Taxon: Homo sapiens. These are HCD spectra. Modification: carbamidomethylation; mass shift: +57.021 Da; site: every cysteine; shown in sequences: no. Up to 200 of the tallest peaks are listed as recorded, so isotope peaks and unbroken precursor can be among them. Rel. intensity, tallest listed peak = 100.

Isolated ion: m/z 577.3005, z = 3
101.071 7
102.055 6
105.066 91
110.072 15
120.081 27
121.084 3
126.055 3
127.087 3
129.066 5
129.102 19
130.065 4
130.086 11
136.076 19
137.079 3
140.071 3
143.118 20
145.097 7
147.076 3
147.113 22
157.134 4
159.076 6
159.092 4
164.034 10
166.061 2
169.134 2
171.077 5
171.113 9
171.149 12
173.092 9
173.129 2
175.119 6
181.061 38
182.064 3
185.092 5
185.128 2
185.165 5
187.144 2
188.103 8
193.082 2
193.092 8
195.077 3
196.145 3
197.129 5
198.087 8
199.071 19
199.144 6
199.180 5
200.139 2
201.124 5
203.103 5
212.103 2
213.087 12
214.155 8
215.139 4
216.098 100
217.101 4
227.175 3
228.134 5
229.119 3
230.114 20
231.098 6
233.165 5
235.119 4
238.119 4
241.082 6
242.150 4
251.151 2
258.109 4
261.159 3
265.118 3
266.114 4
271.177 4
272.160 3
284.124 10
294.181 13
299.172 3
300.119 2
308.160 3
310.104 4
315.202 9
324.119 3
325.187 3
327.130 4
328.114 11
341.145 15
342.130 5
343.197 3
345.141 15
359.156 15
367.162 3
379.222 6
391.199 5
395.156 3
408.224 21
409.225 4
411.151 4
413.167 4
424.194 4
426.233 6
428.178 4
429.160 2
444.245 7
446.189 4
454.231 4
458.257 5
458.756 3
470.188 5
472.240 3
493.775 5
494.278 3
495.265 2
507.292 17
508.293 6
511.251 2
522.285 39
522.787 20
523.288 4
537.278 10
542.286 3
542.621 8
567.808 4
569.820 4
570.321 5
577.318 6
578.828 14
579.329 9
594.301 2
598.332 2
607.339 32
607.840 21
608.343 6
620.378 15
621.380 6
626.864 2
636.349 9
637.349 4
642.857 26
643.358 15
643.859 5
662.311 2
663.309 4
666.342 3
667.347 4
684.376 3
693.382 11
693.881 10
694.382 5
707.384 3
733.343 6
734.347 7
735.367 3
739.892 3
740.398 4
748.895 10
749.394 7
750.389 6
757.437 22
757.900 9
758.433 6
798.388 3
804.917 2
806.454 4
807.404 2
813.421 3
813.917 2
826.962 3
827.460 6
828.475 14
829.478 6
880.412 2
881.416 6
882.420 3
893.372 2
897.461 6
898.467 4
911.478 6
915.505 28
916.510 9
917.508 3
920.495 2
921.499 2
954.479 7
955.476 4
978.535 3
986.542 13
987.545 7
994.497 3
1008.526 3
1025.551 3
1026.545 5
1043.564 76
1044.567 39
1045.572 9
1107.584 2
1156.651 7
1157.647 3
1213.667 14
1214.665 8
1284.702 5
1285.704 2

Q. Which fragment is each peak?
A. 101.071 = imm(Q) | 102.055 = imm(E) | 110.072 = imm(H) | 120.081 = imm(F) | 121.084 = imm(F)+i | 129.066 = int(AG) | 129.102 = y1-H2O | 130.086 = y1-NH3 | 143.118 = int(GI-CO) | 145.097 = int(TA-CO) | 147.113 = y1 | 159.076 = int(AS) | 171.113 = int(GI) | 173.092 = int(TA) | 188.103 = a2 | 198.087 = b2-H2O | 199.071 = b2-NH3 | 203.103 = int(ET-CO) | 212.103 = int(TAG-H2O) | 213.087 = int(ET-H2O) | 216.098 = b2 | 217.101 = b2+i | 228.134 = int(GIG) | 230.114 = int(TAG) | 231.098 = int(ET) | 242.150 = int(AGI) | 251.151 = int(HL) | 258.109 = int(QE) | 294.181 = y2 | 299.172 = int(AGIG) | 327.130 = b3-H2O | 328.114 = b3-NH3 | 341.145 = int(QET-H2O) | 343.197 = int(TAGI) | 345.141 = b3 | 359.156 = int(QET) | 379.222 = y6^2 | 391.199 = y3-NH3 | 408.224 = y3 | 409.225 = y3+i | 428.178 = b4-H2O | 429.160 = b4-NH3 | 446.189 = b4 | 458.257 = y8^2 | 458.756 = y8^2+i | 493.775 = y9^2 | 494.278 = y9^2+i | 507.292 = y4 | 508.293 = y4+i | 522.285 = y10^2 | 522.787 = y10^2+i | 523.288 = y10^2+2i | 569.820 = y11-H2O^2 | 570.321 = y11-H2O^2+i | 598.332 = y12-H2O^2 | 607.339 = y12^2 | 607.840 = y12^2+i | 608.343 = y12^2+2i | 620.378 = y5 | 621.380 = y5+i | 642.857 = y13^2 | 643.358 = y13^2+i | 643.859 = y13^2+2i | 684.376 = y14-H2O^2 | 693.382 = y14^2 | 693.881 = y14^2+i | 694.382 = y14^2+2i | 748.895 = y15-H2O^2 | 749.394 = y15-H2O^2+i | 757.437 = y6 | 757.900 = y15^2 | 758.433 = y6+i | 813.421 = y16-NH3^2 | 813.917 = y16-NH3^2+i | 828.475 = y7 | 829.478 = y7+i | 915.505 = y8 | 916.510 = y8+i | 917.508 = y8+2i | 986.542 = y9 | 987.545 = y9+i | 1025.551 = y10-H2O | 1026.545 = y10-NH3 | 1043.564 = y10 | 1044.567 = y10+i | 1045.572 = y10+2i | 1156.651 = y11 | 1157.647 = y11+i | 1213.667 = y12 | 1214.665 = y12+i | 1284.702 = y13 | 1285.704 = y13+i

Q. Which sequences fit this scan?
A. SQETAGIGASAHLVNFK
Conf.: 0.99
Other candidates: n/a

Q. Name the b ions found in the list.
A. b2, b3 and b4.